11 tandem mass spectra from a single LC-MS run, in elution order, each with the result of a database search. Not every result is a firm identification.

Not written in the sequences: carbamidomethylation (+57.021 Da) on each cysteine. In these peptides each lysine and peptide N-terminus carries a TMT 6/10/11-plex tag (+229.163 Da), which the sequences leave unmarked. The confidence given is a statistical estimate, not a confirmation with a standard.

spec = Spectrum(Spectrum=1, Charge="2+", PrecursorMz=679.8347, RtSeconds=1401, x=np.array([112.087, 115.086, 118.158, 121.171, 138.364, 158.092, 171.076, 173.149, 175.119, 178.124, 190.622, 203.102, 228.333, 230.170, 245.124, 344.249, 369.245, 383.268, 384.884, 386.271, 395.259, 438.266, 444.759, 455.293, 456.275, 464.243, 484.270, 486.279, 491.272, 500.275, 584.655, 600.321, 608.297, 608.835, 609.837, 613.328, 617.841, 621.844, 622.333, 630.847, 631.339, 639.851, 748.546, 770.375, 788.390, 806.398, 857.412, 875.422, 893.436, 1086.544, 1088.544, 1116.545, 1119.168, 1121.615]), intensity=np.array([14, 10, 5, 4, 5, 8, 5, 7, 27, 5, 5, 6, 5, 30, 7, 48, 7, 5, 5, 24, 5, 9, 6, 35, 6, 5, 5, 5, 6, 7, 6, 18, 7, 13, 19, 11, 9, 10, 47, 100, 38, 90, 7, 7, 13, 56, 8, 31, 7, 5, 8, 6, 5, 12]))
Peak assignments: 175.119 (y1), 464.243 (y4), 608.297 (y6), 806.398 (y8), 386.271 (b1), 158.092 (y1-NH3), 245.124 (y2-NH3), 788.390 (y8-H2O), 875.422 (y9-H3PO4), 455.293 (b2-H3PO4), 500.275 (b8-H3PO4 2+), 622.333 (a3), 630.847 (parent-H3PO4 2+), 203.102 (internal TT), 112.087 (imm. R-NH3), 230.170 (whole tag)
Best match: RS(ph)PTGSTTSR - 98%
Formula: C48[13C]4H93N17[15N]O22P; Intensity explained: 49%; Backbone bonds with an ion: 5 of 9; Measured neutral mass: 1357.655 Da

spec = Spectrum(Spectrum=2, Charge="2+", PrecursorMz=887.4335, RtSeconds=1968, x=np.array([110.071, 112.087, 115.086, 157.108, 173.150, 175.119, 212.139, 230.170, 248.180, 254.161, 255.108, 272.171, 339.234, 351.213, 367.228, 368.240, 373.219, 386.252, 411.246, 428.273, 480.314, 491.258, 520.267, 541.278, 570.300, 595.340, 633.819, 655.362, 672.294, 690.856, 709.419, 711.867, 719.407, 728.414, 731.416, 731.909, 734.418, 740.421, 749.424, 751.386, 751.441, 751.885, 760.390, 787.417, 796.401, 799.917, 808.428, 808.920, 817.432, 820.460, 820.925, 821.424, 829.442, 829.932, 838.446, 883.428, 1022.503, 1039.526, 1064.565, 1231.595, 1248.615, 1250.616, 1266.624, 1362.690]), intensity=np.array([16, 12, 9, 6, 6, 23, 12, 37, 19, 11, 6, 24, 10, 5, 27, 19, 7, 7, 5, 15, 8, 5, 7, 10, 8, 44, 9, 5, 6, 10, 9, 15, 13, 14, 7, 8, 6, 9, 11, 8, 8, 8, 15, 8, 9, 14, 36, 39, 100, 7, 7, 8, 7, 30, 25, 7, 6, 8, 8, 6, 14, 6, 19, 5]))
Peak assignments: 175.119 (y1), 272.171 (y2), 428.273 (y3), 367.228 (b1), 480.314 (b2), 595.340 (b3), 751.441 (b4), 1064.565 (b7), 157.108 (y1-H2O), 254.161 (y2-H2O), 411.246 (y3-NH3), 541.278 (y9-H3PO4 2+), 734.418 (b4-NH3), 820.460 (b5-H2O), 1248.615 (b9-H3PO4), 751.386 (b11-H3PO4 2+), 339.234 (a1), 838.446 (parent-H3PO4 2+), 110.071 (imm. H), 112.087 (imm. R-NH3), 230.170 (whole tag), 751.885 (b11-H3PO4 2+ isotope)
Best match: HLDRSPES(ph)DRPR - 80%; else HLDRS(ph)PESDRPR - 20%
Measured neutral mass: 1772.852 Da

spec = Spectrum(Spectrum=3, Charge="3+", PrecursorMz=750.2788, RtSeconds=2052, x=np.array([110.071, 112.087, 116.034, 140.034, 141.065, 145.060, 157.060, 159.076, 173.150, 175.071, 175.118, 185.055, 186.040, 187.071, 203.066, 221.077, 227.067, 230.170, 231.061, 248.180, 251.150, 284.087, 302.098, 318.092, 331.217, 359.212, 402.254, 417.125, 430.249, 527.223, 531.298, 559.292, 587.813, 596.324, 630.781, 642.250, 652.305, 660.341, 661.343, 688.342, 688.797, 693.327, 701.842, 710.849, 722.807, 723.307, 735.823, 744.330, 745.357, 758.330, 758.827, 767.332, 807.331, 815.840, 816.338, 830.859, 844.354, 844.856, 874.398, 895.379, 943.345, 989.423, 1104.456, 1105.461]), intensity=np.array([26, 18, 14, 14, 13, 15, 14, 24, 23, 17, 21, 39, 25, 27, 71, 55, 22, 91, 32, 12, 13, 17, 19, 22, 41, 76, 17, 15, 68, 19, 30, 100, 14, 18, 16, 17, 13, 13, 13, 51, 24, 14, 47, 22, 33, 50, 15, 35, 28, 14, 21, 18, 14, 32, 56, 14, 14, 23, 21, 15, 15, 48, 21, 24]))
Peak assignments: 221.077 (y2), 359.212 (b1), 430.249 (b2), 559.292 (b3), 745.357 (b5), 874.398 (b6), 989.423 (b7), 1104.456 (b8), 630.781 (b9 2+), 203.066 (y2-H2O), 318.092 (y3-H2O), 722.807 (b11-H3PO4 2+), 758.330 (b12-H3PO4 2+), 331.217 (a1), 402.254 (a2), 531.298 (a3), 159.076 (internal EG-CO), 187.071 (internal EG), 231.061 (internal DD), 284.087 (internal GED-H2O), 302.098 (internal GED), 417.125 (internal GEDD), 112.087 (imm. R-NH3), 230.170 (whole tag), 723.307 (b11-H3PO4 2+ isotope), 758.827 (b12-H3PO4 2+ isotope), 1105.461 (b8 isotope)
Best match: EAEEGEDDRDS(ph)ANGEDDS - 95%
Formula: C79[13C]4H127N23[15N]O47P; Intensity explained: 56%; Backbone bonds with an ion: 9 of 17; Measured neutral mass: 2247.815 Da

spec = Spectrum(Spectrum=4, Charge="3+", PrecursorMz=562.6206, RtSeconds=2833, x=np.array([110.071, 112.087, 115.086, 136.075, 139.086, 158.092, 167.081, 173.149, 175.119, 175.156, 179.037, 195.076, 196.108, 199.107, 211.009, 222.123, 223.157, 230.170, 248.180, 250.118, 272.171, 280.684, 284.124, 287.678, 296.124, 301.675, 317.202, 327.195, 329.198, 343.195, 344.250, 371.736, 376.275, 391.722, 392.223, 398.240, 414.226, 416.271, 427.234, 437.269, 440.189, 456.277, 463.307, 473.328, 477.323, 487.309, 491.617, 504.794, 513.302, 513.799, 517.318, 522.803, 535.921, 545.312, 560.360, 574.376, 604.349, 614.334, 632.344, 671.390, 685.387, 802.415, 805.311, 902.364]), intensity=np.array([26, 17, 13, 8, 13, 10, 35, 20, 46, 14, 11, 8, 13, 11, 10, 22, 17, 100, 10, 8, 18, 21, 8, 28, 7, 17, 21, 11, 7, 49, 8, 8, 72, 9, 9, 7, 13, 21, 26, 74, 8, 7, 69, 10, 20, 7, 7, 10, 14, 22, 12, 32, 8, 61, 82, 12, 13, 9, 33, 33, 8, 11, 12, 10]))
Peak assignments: 376.275 (y1), 463.307 (y2), 560.360 (y3), 280.684 (y3 2+), 317.202 (b1), 416.271 (b2), 545.312 (b3), 632.344 (b4), 272.171 (y3-NH3 2+), 671.390 (y4-H2O), 614.334 (b4-H2O), 802.415 (b6-H3PO4), 517.318 (a3), 604.349 (a4), 230.170 (whole tag)
Best match: SVESTS(ph)PEPSK - 85%; else SVEST(ph)SPEPSK - 10%
Formula: C63[13C]8H119N14[15N]2O28P; Intensity explained: 42%; Backbone bonds with an ion: 7 of 10; Measured neutral mass: 1684.840 Da

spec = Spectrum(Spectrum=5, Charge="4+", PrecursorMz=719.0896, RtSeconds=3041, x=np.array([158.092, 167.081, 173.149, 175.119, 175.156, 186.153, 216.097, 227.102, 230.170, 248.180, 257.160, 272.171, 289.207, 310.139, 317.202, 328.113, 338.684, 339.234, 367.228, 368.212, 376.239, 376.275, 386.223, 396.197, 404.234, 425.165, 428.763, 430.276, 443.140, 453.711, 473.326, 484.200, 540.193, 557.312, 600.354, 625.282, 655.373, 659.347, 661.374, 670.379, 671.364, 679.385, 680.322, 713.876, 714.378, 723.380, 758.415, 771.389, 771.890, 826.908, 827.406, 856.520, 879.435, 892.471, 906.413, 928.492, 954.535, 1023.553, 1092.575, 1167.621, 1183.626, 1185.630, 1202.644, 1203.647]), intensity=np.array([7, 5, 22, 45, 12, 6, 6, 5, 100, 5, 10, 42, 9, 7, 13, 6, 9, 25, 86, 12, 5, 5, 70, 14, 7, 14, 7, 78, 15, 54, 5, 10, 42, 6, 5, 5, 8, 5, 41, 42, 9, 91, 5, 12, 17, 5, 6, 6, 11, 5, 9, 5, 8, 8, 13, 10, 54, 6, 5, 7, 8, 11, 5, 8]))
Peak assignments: 175.119 (y1), 272.171 (y2), 367.228 (b1), 338.684 (b4 2+), 396.197 (b5 2+), 906.413 (b6), 453.711 (b6 2+), 158.092 (y1-NH3), 856.520 (y6-H3PO4), 428.763 (y6-H3PO4 2+), 557.312 (y8-H3PO4 2+), 713.876 (y11-H3PO4 2+), 771.389 (y12-H3PO4 2+), 339.234 (a1), 310.139 (internal PPD), 328.113 (internal PDD), 425.165 (internal PPDD), 443.140 (internal PDDD), 484.200 (internal PEQE), 540.193 (internal PPDDD), 230.170 (whole tag), 714.378 (y11-H3PO4 2+ isotope)
Best match: HPPDDDLSQDSPEQEASKS(ph)PR - 85%; else HPPDDDLSQDSPEQEAS(ph)KSPR - 10%
Formula: C111[13C]8H188N31[15N]2O47P; Intensity explained: 45%; Backbone bonds with an ion: 6 of 20; Measured neutral mass: 2872.329 Da

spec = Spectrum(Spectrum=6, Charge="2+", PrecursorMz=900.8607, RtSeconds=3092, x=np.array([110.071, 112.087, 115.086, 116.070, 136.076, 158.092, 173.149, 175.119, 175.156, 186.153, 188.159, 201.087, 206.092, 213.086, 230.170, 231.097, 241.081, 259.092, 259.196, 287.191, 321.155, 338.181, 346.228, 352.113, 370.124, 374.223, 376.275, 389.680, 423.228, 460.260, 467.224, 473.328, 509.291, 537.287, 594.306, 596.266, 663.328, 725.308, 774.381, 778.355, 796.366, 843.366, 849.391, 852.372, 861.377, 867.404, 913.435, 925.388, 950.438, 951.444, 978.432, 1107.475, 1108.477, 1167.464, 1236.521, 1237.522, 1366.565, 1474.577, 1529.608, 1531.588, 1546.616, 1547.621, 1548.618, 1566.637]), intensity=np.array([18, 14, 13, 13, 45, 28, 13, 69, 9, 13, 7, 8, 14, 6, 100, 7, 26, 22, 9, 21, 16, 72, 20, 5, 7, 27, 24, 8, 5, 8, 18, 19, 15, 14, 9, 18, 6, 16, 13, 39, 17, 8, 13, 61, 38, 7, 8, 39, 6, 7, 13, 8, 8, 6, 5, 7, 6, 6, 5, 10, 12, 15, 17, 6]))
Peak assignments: 175.119 (y1), 338.181 (y2), 467.224 (y3), 596.266 (y4), 725.308 (y5), 925.388 (y7), 287.191 (b1), 374.223 (b2), 537.287 (b3), 594.306 (b4), 158.092 (y1-NH3), 321.155 (y2-NH3), 663.328 (b5-H3PO4), 778.355 (b6-H3PO4), 849.391 (b7-H3PO4), 978.432 (b8-H3PO4), 1107.475 (b9-H3PO4), 1236.521 (b10-H3PO4), 259.196 (a1), 346.228 (a2), 509.291 (a3), 201.087 (internal AE), 231.097 (internal EE-CO), 241.081 (internal EE-H2O), 259.092 (internal EE), 112.087 (imm. R-NH3), 136.076 (imm. Y), 230.170 (whole tag), 1108.477 (b9-H3PO4 isotope), 1237.522 (b10-H3PO4 isotope)
Best match: GSYGS(ph)DAEEEEYR - 99%
Formula: C69[13C]4H107N17[15N]O33P; Intensity explained: 63%; Backbone bonds with an ion: 10 of 12; Measured neutral mass: 1799.707 Da

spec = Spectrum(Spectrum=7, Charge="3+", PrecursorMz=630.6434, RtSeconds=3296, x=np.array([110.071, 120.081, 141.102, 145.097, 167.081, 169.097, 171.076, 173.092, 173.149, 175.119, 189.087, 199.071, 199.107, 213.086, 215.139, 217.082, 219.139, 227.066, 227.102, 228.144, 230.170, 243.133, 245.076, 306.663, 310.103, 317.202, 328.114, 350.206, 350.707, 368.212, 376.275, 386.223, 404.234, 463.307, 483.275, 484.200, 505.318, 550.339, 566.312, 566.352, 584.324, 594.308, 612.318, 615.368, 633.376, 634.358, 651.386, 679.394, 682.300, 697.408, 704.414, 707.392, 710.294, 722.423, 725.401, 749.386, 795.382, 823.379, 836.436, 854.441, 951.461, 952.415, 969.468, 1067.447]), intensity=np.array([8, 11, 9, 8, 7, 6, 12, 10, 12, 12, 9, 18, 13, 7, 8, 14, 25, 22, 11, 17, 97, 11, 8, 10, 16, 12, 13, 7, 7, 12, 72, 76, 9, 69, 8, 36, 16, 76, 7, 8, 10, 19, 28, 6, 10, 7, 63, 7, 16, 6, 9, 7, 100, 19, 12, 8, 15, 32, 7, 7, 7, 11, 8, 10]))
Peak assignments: 376.275 (y1), 463.307 (y2), 550.339 (y3), 651.386 (y4), 722.423 (y5), 317.202 (b1), 484.200 (b2), 710.294 (b4), 823.379 (b5), 952.415 (b6), 1067.447 (b7), 633.376 (y4-H2O), 634.358 (y4-NH3), 704.414 (y5-H2O), 386.223 (b2-H3PO4), 483.275 (b3-H3PO4), 612.318 (b4-H3PO4), 725.401 (b5-H3PO4), 854.441 (b6-H3PO4), 969.468 (b7-H3PO4), 682.300 (a4), 795.382 (a5), 145.097 (internal TA-CO), 171.076 (internal TS-H2O), 173.092 (internal TA), 189.087 (internal TS), 199.071 (internal DT-H2O), 199.107 (internal PE-CO), 215.139 (internal EL-CO), 217.082 (internal DT), 227.066 (internal ED-H2O), 227.102 (internal PE), 243.133 (internal EL), 245.076 (internal ED), 230.170 (whole tag)
Best match: SS(ph)PELEDTATSSK - 98%
Formula: C70[13C]8H131N16[15N]2O33P; Intensity explained: 76%; Backbone bonds with an ion: 11 of 12; Measured neutral mass: 1888.908 Da

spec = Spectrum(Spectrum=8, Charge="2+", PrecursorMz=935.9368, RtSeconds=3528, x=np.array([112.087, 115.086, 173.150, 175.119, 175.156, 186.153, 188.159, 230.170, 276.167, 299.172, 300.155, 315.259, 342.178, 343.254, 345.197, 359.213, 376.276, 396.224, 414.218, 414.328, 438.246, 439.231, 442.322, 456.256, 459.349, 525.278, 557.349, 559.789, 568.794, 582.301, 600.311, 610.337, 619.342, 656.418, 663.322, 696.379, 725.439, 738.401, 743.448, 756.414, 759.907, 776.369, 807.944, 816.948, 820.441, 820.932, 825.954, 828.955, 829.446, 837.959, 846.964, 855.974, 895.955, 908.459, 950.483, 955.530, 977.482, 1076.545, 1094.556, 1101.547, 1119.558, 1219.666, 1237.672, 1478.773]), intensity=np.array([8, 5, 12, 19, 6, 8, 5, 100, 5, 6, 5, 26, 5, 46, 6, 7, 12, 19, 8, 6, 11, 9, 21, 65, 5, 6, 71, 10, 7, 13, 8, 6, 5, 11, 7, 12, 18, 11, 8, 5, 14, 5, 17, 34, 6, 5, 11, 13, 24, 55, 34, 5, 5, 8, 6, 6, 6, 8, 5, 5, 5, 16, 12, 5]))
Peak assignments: 175.119 (y1), 456.256 (y4), 343.254 (b1), 442.322 (b2), 557.349 (b3), 656.418 (b4), 342.178 (y3-NH3), 438.246 (y4-H2O), 439.231 (y4-NH3), 525.278 (y5-H3PO4), 582.301 (y6-H3PO4), 738.401 (y7-H3PO4), 950.483 (y9-H3PO4), 725.439 (b5-H3PO4), 315.259 (a1), 414.328 (a2), 112.087 (imm. R-NH3), 230.170 (whole tag)
Best match: LVDVS(ph)PDRGS(ph)PPSR - 98%
Formula: C70[13C]4H126N21[15N]O30P2; Intensity explained: 48%; Backbone bonds with an ion: 6 of 13; Measured neutral mass: 1869.859 Da

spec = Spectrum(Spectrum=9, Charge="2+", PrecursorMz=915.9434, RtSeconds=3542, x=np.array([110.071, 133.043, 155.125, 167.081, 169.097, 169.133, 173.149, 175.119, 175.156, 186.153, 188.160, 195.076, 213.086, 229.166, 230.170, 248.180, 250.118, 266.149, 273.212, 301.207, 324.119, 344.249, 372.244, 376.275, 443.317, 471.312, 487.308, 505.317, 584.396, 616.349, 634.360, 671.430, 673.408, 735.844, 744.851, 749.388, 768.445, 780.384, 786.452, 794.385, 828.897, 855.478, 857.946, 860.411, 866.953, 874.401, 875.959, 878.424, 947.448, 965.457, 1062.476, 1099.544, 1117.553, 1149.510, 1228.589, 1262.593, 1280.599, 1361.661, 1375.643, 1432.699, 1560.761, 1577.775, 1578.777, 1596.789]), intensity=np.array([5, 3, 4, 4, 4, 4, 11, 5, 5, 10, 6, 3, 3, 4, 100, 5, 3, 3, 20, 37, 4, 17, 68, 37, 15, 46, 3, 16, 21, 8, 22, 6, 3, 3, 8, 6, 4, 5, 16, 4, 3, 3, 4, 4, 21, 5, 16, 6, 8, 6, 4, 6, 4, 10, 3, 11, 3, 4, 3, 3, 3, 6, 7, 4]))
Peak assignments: 376.275 (y1), 505.317 (y2), 634.360 (y3), 749.388 (y4), 878.424 (y5), 301.207 (b1), 372.244 (b2), 471.312 (b3), 584.396 (b4), 671.430 (b5), 786.452 (b6), 487.308 (y2-H2O), 616.349 (y3-H2O), 860.411 (y5-H2O), 947.448 (y6-H3PO4), 1062.476 (y7-H3PO4), 1149.510 (y8-H3PO4), 1262.593 (y9-H3PO4), 1361.661 (y10-H3PO4), 1432.699 (y11-H3PO4), 768.445 (b6-H2O), 855.478 (b7-H3PO4), 1099.544 (b9-H3PO4), 1228.589 (b10-H3PO4), 273.212 (a1), 344.249 (a2), 443.317 (a3), 866.953 (parent-H3PO4 2+), 230.170 (whole tag)
Best match: AAVLSDS(ph)EDEEK - 99%
Formula: C68[13C]8H126N15[15N]2O32P; Intensity explained: 76%; Backbone bonds with an ion: 11 of 11; Measured neutral mass: 1829.872 Da

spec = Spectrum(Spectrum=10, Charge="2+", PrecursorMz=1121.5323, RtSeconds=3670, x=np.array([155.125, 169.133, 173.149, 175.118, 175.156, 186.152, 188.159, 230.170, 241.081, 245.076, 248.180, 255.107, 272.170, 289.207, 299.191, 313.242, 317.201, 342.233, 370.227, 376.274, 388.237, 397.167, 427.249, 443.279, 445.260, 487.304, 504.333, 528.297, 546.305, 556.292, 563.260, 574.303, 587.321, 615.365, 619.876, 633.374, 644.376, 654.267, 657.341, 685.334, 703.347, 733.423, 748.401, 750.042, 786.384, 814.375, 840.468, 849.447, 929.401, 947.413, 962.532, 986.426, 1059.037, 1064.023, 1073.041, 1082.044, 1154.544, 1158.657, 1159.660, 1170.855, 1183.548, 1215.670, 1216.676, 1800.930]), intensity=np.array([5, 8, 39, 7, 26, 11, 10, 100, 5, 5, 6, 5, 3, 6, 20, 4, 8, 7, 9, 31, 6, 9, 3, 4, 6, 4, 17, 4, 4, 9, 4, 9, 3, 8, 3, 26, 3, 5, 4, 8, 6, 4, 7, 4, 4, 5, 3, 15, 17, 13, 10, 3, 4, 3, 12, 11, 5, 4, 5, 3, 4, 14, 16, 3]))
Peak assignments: 376.274 (y1), 504.333 (y2), 633.374 (y3), 748.401 (y4), 849.447 (y5), 962.532 (y6), 1158.657 (y8), 1215.670 (y9), 397.167 (b1), 654.267 (b4), 487.304 (y2-NH3), 615.365 (y3-H2O), 657.341 (y10-NH3 2+), 786.384 (y12-NH3 2+), 370.227 (b2-H3PO4), 427.249 (b3-H3PO4), 556.292 (b4-H3PO4), 685.334 (b5-H3PO4), 814.375 (b6-H3PO4), 929.401 (b7-H3PO4), 986.426 (b8-H3PO4), 230.170 (whole tag), 1159.660 (y8 isotope), 1216.676 (y9 isotope)
Best match: S(ph)AGEEEDGPVLTDEQK - 99%
Formula: C85[13C]8H151N20[15N]2O39P; Intensity explained: 53%; Backbone bonds with an ion: 10 of 15; Measured neutral mass: 2241.050 Da

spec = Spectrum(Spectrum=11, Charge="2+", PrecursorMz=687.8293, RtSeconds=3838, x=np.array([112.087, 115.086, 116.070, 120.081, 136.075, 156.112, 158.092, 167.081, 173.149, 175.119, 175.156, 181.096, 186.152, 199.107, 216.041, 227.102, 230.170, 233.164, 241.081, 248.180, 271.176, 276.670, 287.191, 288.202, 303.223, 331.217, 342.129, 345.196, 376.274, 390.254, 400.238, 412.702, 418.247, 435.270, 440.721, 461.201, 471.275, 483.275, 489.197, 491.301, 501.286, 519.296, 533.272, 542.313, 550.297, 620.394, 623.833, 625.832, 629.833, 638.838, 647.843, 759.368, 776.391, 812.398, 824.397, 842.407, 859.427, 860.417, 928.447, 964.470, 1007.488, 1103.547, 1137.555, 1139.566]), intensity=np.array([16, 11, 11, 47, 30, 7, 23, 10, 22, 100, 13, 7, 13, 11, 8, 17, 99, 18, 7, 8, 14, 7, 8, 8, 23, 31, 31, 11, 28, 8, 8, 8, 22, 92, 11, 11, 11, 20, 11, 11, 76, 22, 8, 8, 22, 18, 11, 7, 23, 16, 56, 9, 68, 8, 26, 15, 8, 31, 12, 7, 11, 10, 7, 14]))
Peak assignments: 175.119 (y1), 288.202 (y2), 435.270 (y3), 550.297 (y4), 776.391 (y6), 331.217 (b1), 418.247 (b2), 158.092 (y1-NH3), 271.176 (y2-NH3), 533.272 (y4-NH3), 759.368 (y6-NH3), 859.427 (y7-H3PO4), 400.238 (b2-H2O), 501.286 (b3-H3PO4), 842.407 (b6-H3PO4), 303.223 (a1), 390.254 (a2), 638.838 (parent-H3PO4 2+), 199.107 (internal PE-CO), 227.102 (internal PE), 342.129 (internal PED), 489.197 (internal PEDF), 112.087 (imm. R-NH3), 120.081 (imm. F), 230.170 (whole tag)
Best match: TST(ph)PEDFIR - 95%
Formula: C54[13C]4H93N13[15N]O22P; Intensity explained: 58%; Backbone bonds with an ion: 7 of 8; Measured neutral mass: 1373.644 Da

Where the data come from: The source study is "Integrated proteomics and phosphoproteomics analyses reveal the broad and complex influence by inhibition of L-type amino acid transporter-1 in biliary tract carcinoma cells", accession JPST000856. The biological material was derived from Homo sapiens. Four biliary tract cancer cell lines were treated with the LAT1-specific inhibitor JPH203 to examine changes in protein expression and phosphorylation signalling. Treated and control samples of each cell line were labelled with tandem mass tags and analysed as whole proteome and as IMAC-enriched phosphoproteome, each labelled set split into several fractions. Sample conditions: strain: KKU-055; material: biliary tract cancer cells; extract: IMAC phosphopeptide enrichment. Protein cleavage by trypsin. The mass spectrometer used for acquisition was Q Exactive.